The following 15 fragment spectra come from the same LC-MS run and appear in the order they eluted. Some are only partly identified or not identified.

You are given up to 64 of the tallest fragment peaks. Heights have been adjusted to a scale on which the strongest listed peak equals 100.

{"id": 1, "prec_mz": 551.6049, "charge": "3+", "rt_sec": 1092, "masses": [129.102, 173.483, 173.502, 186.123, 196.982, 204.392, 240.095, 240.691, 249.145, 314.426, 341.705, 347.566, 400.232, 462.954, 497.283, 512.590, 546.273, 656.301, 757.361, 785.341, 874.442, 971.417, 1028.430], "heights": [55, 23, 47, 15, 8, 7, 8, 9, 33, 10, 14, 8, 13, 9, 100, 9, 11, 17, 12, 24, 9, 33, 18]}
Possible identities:
  GTRPEDEADGKPPQR, fairly confident
Peptide ends: one end was not made by the enzyme
Matched peaks: 400.23 y3, 497.28 y4, 249.15 y4++, 341.71 y6++, 656.30 b6, 785.34 b7, 971.42 b9, 1028.43 b10, 186.12 int GK

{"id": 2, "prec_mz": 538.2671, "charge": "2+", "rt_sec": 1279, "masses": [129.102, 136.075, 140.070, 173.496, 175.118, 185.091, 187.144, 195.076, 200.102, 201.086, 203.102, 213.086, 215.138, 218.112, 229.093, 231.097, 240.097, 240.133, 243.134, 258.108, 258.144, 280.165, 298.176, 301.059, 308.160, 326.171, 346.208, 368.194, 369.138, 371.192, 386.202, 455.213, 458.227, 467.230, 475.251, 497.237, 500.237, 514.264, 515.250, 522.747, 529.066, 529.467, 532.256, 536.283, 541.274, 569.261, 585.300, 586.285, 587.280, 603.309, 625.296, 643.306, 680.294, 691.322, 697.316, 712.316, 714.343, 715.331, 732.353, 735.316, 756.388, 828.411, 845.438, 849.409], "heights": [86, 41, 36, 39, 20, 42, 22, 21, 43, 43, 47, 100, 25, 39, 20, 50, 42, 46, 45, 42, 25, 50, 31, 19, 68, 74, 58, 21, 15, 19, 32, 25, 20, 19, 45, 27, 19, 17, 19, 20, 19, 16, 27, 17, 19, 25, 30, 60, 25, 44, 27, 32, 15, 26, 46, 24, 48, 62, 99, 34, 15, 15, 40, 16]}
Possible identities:
  ETIEQEKQA, confident
Peptide ends: one end was not made by the enzyme
Matched peaks: 218.11 y2, 346.21 y3, 475.25 y4, 603.31 y5, 732.35 y6, 845.44 y7, 231.10 b2, 200.10 y2-H2O, 201.09 y2-NH3, 458.23 y4-NH3, 585.30 y5-H2O, 586.29 y5-NH3, 714.34 y6-H2O, 715.33 y6-NH3, 828.41 y7-NH3, 213.09 b2-H2O, 326.17 b3-H2O, 455.21 b4-H2O, 712.32 b6-H2O, 203.10 a2, 187.14 int TI-CO, 215.14 int TI, 240.10 int EQ-H2O, 240.13 int EK-H2O, 243.13 int IE, 258.11 int EQ, 258.14 int EK, 368.19 int QEK-H2O, 371.19 int IEQ, 386.20 int QEK, 500.24 int IEQE, 514.26 int QEKQ

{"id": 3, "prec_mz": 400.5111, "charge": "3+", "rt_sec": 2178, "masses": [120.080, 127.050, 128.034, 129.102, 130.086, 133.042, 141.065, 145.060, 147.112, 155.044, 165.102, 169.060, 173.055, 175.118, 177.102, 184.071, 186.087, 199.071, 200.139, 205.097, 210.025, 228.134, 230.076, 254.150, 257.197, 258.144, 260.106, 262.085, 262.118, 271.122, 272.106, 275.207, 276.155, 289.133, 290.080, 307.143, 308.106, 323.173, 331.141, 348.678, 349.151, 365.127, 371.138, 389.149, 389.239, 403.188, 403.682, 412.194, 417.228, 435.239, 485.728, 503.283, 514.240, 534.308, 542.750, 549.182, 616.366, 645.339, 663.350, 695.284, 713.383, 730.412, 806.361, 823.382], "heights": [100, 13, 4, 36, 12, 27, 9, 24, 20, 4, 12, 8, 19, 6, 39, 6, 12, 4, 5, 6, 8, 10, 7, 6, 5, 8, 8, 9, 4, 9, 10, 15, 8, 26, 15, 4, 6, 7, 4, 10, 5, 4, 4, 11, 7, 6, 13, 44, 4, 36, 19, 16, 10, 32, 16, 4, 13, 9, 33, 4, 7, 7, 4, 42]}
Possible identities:
  N[Deamidated]GGFC[Carbamidomethyl]EVC[Carbamidomethyl]KK, confident
Matched peaks: 147.11 y1, 275.21 y2, 435.24 y3, 534.31 y4, 663.35 y5, 823.38 y6, 412.19 y6++, 485.73 y7++, 514.24 y8++, 542.75 y9++, 173.06 b2, 230.08 b3, 129.10 y1-H2O, 130.09 y1-NH3, 257.20 y2-H2O, 417.23 y3-H2O, 645.34 y5-H2O, 323.17 y5-H2O++, 806.36 y6-NH3, 403.19 y6-H2O++, 403.68 y6-NH3++, 155.04 b2-H2O, 145.06 a2, 177.10 int GF-CO, 205.10 int GF, 260.11 int VC[Carbamidomethyl], 262.09 int C[Carbamidomethyl]E-CO, 262.12 int GGF, 289.13 int C[Carbamidomethyl]K, 290.08 int C[Carbamidomethyl]E, 308.11 int FC[Carbamidomethyl], 365.13 int GFC[Carbamidomethyl], 371.14 int C[Carbamidomethyl]EV-H2O, 389.15 int C[Carbamidomethyl]EV, 549.18 int C[Carbamidomethyl]EVC[Carbamidomethyl], 120.08 imm F, 133.04 imm C(cam)

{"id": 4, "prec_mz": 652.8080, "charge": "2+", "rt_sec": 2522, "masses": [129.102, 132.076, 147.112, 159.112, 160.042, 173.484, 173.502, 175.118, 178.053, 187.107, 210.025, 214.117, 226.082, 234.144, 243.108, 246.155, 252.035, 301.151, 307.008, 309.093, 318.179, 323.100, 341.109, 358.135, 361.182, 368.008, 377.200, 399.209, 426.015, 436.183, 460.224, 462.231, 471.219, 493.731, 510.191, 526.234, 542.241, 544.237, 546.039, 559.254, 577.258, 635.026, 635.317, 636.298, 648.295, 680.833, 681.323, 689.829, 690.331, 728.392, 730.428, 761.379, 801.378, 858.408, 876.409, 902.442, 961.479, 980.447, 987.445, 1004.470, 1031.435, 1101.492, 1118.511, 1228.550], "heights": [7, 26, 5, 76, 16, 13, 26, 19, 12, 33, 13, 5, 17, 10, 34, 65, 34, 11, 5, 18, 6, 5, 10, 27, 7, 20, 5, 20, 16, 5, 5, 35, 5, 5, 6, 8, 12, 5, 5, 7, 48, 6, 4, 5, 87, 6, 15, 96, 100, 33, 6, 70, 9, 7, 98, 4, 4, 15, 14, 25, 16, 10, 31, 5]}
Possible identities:
  SVNQDLADTDAR, confident
Peptide ends: one end was not made by the enzyme
Matched peaks: 175.12 y1, 246.16 y2, 361.18 y3, 462.23 y4, 577.26 y5, 648.30 y6, 761.38 y7, 876.41 y8, 1004.47 y9, 1118.51 y10, 187.11 b2, 301.15 b3, 544.24 b5, 559.25 y5-H2O, 987.45 y9-NH3, 493.73 y9-H2O++, 1101.49 y10-NH3, 159.11 a2, 243.11 int NQ, 358.14 int NQD, 471.22 int NQDL

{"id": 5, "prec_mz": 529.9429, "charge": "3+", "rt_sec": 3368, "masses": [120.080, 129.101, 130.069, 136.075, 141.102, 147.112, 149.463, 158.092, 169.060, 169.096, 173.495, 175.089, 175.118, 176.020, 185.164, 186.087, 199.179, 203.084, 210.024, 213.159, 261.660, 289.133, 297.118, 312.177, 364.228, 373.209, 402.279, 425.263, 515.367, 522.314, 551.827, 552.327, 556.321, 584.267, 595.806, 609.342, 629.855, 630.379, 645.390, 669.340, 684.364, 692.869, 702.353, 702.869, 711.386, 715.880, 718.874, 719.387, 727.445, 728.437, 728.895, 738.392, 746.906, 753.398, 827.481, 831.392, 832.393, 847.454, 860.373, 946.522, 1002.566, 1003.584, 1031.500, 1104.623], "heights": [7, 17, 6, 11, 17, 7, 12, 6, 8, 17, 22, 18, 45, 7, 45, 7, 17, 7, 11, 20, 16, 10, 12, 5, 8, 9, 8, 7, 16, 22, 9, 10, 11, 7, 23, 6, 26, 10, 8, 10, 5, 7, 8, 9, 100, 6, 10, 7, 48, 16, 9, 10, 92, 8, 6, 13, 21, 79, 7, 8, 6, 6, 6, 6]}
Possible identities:
  MASGHTFQPDLVKR via the M+1 peak, fairly confident
Matched peaks: 175.12 y1, 402.28 y3, 515.37 y4, 727.45 y6, 364.23 y6++, 1002.57 y8, 692.87 y12++, 203.08 b2, 860.37 b8, 158.09 y1-NH3, 684.36 y12-NH3++, 719.39 y13-H2O++, 584.27 b11-H2O++, 175.09 a2, 120.08 imm F

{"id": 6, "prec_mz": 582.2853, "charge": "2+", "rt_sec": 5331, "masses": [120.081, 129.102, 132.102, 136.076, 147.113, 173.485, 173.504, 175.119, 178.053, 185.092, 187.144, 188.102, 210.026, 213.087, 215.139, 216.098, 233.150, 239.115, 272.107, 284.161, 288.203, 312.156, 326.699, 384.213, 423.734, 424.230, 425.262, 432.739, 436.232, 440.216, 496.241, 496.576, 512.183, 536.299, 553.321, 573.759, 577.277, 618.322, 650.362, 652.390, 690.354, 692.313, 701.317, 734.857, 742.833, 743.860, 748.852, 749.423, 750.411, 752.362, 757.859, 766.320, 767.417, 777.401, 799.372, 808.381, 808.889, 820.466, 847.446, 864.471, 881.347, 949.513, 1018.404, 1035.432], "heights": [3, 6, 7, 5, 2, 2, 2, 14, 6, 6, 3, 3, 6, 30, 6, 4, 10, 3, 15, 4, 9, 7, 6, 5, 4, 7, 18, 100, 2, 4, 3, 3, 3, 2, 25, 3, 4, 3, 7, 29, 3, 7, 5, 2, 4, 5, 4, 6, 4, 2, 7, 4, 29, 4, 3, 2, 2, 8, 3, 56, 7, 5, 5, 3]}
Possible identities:
  C[Pyro-carbamidomethyl]GVPDVQHLR, leaning
Matched peaks: 175.12 y1, 288.20 y2, 425.26 y3, 553.32 y4, 652.39 y5, 326.70 y5++, 767.42 y6, 384.21 y6++, 864.47 y7, 432.74 y7++, 512.18 b5, 536.30 y4-NH3, 847.45 y7-NH3, 423.73 y7-H2O++, 424.23 y7-NH3++, 272.11 a3, 185.09 int PD-CO, 213.09 int PD, 312.16 int VPD, 440.22 int PDVQ, 577.28 int PDVQH, 690.35 int PDVQHL

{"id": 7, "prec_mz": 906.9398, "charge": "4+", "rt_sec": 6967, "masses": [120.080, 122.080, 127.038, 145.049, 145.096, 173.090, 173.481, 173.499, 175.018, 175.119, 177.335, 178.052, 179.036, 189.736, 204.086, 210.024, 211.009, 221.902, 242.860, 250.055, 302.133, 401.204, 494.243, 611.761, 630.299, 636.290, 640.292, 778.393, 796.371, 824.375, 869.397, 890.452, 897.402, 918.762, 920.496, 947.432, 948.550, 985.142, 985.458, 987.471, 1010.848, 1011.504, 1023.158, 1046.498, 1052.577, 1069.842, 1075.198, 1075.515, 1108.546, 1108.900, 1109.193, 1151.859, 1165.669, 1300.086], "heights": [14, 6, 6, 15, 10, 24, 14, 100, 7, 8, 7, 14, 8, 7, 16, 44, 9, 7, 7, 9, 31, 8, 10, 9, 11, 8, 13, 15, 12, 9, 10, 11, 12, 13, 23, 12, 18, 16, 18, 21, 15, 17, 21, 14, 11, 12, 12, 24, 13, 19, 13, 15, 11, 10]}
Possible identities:
  TAEVSALLSRPNPPDVNC[Carbamidomethyl]SDQLGNTPLHC[Carbamidomethyl]AAYR via the M+1 peak, tentative
Matched peaks: 175.12 y1, 640.29 y5, 987.47 y8, 494.24 y8++, 630.30 y11++, 1075.20 y29+++, 173.09 b2, 302.13 b3, 401.20 b4, 145.10 a2

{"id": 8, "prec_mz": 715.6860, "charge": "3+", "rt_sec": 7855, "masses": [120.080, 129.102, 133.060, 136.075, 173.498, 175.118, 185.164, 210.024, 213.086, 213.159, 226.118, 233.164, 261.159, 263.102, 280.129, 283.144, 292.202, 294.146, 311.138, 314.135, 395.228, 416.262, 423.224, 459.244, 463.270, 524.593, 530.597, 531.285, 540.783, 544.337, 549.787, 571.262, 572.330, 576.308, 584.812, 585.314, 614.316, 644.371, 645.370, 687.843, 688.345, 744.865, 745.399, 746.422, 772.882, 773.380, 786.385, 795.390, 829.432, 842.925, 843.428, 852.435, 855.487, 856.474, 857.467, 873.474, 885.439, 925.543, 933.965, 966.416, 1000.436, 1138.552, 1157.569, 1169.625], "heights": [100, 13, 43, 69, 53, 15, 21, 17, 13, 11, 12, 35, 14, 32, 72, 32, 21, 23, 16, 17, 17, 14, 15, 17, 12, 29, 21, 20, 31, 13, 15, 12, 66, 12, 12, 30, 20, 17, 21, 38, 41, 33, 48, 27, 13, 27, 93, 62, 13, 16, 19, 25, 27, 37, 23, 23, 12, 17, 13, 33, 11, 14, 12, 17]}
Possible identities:
  HALHIPQEATFENTLYFN, fairly confident
Peptide ends: one end was not made by the enzyme
Matched peaks: 133.06 y1, 280.13 y2, 459.24 b4, 572.33 b5, 549.79 b10++, 687.84 b12++, 744.87 b13++, 795.39 b14++, 263.10 y2-NH3, 540.78 b10-H2O++, 614.32 b11-H2O++, 786.39 b14-H2O++, 842.93 b15-H2O++, 544.34 a5, 226.12 int PQ, 283.14 int YF-CO, 311.14 int YF, 120.08 imm F, 136.08 imm Y, 688.35 b12++ isotope, 843.43 b15-H2O++ isotope

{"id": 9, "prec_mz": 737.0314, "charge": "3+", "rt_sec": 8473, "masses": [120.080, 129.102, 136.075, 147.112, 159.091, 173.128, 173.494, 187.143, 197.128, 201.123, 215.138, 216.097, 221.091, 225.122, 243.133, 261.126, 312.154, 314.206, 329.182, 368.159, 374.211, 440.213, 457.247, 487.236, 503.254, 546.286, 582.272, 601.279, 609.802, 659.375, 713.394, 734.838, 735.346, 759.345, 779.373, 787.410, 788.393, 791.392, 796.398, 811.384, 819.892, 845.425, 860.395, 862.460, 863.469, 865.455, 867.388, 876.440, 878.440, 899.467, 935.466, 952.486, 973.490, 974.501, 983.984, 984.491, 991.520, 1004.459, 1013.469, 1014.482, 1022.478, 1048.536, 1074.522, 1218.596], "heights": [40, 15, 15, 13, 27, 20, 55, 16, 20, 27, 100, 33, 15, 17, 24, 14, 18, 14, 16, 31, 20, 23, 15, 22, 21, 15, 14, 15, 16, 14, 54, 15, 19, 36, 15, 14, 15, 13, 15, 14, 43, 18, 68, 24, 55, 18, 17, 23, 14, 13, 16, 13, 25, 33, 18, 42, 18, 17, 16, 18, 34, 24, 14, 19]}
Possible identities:
  EISQLGISGDITLTSANHAM[Oxidation]I + a sodium ion in place of a proton (+21.982 Da) (site open), fairly confident
Matched peaks: 487.24 y4, 601.28 y5, 759.35 y7, 860.40 y8, 973.49 y9, 1074.52 y10, 734.84 y14++, 791.39 y15++, 819.89 y16++, 876.44 y17++, 983.98 y19++, 243.13 b2, 1022.48 b10, 261.13 y2-H2O, 796.40 y8-CH4SO, 811.38 y16-NH3++, 225.12 b2-H2O, 312.15 b3-H2O, 440.21 b4-H2O, 1004.46 b10-H2O, 1218.60 b12-H2O, 215.14 a2, 329.18 int ISQ, 735.35 y14++ isotope

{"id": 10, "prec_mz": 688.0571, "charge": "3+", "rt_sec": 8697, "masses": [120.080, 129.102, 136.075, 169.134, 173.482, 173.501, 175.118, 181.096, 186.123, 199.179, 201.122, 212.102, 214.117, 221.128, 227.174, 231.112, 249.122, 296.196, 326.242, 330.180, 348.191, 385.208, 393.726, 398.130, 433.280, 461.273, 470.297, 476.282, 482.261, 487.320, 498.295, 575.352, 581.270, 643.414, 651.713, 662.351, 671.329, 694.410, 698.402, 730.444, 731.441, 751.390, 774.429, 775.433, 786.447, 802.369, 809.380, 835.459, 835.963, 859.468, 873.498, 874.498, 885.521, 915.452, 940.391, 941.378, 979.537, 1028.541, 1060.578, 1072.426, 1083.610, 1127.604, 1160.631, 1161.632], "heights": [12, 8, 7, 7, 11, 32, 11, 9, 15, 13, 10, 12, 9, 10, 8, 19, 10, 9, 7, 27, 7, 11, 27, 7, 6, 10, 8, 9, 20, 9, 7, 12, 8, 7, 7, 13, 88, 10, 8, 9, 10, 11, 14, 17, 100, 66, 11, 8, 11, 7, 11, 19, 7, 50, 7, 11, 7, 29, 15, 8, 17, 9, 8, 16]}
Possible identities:
  LLGDVPVVADPTVPNVTVTR, fairly confident
Peptide ends: one end was not made by the enzyme
Matched peaks: 175.12 y1, 476.28 y4, 575.35 y5, 786.45 y7, 393.73 y7++, 885.52 y8, 1083.61 y10, 227.17 b2, 498.30 b5, 694.41 b7, 979.54 b10, 385.21 y7-NH3++, 774.43 y15-NH3++, 199.18 a2, 470.30 a5, 296.20 int VPV, 482.26 int PVVAD

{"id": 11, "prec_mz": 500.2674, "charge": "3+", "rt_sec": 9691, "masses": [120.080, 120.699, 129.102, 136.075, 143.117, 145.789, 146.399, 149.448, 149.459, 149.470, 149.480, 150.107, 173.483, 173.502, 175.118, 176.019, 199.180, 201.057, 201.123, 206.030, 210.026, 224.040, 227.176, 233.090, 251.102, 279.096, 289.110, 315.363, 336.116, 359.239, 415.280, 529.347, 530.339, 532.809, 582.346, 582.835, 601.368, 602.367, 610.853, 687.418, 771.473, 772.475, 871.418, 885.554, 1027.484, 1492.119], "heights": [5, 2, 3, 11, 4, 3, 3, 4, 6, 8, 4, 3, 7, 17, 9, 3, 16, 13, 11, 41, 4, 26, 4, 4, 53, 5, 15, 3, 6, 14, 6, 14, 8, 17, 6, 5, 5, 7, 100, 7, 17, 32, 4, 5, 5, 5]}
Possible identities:
  DYGVLLESAGIALR with a sodium ion in place of a proton (+21.982 Da); the site is not settled, fairly confident
Matched peaks: 175.12 y1, 359.24 y3, 529.35 y5, 687.42 y7, 532.81 y10++, 582.35 y11++, 610.85 y12++, 279.10 b2, 336.12 b3, 1027.48 b10, 251.10 a2, 199.18 int LL-CO, 227.18 int LL, 136.08 imm Y

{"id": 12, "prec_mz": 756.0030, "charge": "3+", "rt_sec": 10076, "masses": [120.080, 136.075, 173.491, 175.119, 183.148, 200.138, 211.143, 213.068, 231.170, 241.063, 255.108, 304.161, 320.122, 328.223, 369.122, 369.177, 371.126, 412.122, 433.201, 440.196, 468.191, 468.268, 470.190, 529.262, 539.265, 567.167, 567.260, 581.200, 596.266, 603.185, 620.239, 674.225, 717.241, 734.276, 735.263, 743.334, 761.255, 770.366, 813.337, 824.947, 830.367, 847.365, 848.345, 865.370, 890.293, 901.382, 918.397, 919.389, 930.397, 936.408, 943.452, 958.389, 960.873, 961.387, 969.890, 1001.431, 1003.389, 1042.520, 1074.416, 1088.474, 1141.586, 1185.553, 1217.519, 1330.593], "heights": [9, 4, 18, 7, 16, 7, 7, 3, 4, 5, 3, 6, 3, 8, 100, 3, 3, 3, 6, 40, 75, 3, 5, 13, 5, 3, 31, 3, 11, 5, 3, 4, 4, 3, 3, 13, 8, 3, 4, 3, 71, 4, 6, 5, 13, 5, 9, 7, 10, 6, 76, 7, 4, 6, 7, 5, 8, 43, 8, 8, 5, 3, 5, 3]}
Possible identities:
  GGTGDSYNLAIESAC[Carbamidomethyl]TFGDPIV with a sodium ion in place of a proton (+21.982 Da); the site is not settled, tentative
Matched peaks: 231.17 y2, 328.22 y3, 770.37 y7, 930.40 y8, 1001.43 y9, 1088.47 y10, 1217.52 y11, 1330.59 y12, 865.37 b9, 936.41 b10, 255.11 b4-H2O, 620.24 b7-H2O, 734.28 b8-H2O, 735.26 b8-NH3, 847.37 b9-H2O, 848.35 b9-NH3, 918.40 b10-H2O, 919.39 b10-NH3, 120.08 imm F, 136.08 imm Y

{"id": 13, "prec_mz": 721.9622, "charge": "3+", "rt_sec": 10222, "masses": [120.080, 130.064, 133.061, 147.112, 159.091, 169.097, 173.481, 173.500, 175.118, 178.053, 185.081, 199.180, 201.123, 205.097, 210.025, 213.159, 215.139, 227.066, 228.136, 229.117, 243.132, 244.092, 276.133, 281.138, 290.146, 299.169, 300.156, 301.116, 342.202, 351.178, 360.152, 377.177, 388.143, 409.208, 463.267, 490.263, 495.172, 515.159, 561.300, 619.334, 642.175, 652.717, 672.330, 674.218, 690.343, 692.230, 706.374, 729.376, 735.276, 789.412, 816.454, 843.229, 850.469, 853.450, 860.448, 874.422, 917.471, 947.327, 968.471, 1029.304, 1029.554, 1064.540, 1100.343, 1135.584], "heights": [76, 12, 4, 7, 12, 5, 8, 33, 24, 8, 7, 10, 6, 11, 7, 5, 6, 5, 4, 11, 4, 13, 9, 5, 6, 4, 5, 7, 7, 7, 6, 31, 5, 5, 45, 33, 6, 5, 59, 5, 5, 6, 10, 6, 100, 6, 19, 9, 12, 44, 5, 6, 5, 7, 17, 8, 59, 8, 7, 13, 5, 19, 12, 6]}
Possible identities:
  DQGSC[Carbamidomethyl]GSC[Trioxidation]WAFGAVEAISDR, fairly confident
Matched peaks: 175.12 y1, 290.15 y2, 377.18 y3, 490.26 y4, 561.30 y5, 690.34 y6, 789.41 y7, 860.45 y8, 917.47 y9, 1064.54 y10, 1135.58 y11, 244.09 b2, 301.12 b3, 388.14 b4, 692.23 b7, 843.23 b8, 1029.30 b9, 1100.34 b10, 360.15 y3-NH3, 672.33 y6-H2O, 227.07 b2-NH3, 674.22 b7-H2O, 201.12 int IS, 205.10 int FG, 228.14 int GAV, 229.12 int VE, 276.13 int AFG, 300.16 int AVE, 120.08 imm F, 159.09 imm W

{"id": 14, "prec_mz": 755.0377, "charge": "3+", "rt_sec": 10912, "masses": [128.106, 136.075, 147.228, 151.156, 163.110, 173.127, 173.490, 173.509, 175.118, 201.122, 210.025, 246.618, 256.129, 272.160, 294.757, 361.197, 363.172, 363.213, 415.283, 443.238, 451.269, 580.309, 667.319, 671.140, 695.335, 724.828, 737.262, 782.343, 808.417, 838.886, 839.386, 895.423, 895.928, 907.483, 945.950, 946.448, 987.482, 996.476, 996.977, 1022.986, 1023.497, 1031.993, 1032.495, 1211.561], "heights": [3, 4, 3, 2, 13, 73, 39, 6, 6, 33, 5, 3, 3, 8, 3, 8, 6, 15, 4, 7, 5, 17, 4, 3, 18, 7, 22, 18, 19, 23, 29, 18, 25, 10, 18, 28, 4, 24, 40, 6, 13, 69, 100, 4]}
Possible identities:
  SIATTLIDDTSSEVLDELYR with a sodium ion in place of a proton (+21.982 Da); the site is not settled, fairly confident
Matched peaks: 175.12 y1, 451.27 y3, 580.31 y4, 695.34 y5, 808.42 y6, 907.48 y7, 667.32 y11++, 724.83 y12++, 782.34 y13++, 838.89 y14++, 895.42 y15++, 945.95 y16++, 996.48 y17++, 1031.99 y18++, 201.12 b2, 272.16 b3, 987.48 y17-H2O++, 1022.99 y18-H2O++, 173.13 a2, 136.08 imm Y, 839.39 y14++ isotope, 895.93 y15++ isotope, 946.45 y16++ isotope, 996.98 y17++ isotope, 1023.50 y18-H2O++ isotope, 1032.50 y18++ isotope

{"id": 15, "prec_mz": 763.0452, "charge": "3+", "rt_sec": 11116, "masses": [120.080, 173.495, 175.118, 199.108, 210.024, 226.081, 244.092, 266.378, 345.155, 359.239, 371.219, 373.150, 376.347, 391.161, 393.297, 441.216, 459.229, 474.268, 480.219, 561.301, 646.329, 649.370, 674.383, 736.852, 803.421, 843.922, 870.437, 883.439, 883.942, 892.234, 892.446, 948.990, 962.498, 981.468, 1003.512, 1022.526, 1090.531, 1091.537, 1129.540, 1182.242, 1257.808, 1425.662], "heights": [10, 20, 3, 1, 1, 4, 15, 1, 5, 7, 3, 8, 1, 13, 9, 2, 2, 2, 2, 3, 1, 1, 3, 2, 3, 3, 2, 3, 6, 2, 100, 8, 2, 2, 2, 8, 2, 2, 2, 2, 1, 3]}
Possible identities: unknown

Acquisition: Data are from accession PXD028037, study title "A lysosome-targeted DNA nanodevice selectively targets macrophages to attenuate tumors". Organism: Mus musculus. The protease here was trypsin. Fragmentation was carried out by HCD, with Orbitrap Fusion Lumos as the instrument.